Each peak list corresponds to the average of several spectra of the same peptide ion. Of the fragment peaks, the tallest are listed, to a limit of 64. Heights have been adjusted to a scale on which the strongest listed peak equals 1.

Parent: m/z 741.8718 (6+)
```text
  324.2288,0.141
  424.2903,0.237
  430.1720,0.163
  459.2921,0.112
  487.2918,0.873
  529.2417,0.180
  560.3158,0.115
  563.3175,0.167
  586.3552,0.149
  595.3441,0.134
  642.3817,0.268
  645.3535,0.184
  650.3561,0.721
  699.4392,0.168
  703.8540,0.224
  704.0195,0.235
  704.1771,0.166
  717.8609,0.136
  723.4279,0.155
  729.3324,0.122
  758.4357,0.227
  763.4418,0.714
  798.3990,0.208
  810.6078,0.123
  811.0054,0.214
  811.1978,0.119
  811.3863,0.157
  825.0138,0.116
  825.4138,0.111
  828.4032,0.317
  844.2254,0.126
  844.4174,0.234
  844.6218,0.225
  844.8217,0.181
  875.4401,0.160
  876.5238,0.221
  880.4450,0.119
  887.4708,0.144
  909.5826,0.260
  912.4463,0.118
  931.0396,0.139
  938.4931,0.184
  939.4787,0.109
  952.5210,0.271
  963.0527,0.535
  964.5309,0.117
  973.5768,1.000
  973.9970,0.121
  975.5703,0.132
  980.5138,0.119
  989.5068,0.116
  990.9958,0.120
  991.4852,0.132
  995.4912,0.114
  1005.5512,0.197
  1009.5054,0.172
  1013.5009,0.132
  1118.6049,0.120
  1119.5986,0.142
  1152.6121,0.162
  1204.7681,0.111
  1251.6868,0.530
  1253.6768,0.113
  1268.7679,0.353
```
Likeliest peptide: GATPAASDIQEAKEILVEHYDNIEQKIDDIDHEIADLQAK
Reliability: 60%
Not ruled out: something else (confidence 40%)
Fragment matches: 459.2921 is y4; 645.3535 is y6; 758.4357 is y7; 887.4708 is y8; 990.9958 is y17++; 912.4463 is b10; 798.3990 is b16++; 991.4852 is y17++ 13C

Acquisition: Species sampled: Escherichia coli. Fragmentation | HCD.